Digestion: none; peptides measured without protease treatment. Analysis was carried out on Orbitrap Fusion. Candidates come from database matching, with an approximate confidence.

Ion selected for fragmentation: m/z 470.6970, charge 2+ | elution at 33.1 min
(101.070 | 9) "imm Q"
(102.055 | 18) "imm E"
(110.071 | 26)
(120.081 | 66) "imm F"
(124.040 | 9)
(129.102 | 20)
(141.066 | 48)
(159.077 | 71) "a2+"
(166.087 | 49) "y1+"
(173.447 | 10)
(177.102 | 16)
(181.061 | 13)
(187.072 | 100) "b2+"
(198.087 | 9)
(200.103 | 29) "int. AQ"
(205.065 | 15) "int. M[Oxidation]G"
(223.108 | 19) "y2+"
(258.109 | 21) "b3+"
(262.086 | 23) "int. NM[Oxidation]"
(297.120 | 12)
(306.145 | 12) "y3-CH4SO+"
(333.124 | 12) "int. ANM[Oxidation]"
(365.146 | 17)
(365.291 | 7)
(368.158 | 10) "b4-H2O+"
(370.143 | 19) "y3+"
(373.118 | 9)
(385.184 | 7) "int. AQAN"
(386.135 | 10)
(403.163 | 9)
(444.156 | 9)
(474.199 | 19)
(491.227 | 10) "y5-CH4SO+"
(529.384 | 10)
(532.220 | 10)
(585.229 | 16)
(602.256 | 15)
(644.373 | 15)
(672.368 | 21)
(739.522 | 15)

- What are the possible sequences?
  GEAQANM[Oxidation]GF
Certainty: very strong, 99%

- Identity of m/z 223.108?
  The peak at m/z 223.108 comes from y2+, that is, the last 2 residues (GF), charge 1+.

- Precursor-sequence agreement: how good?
  The calculated m/z is 470.6951, so the error is +4.1 ppm.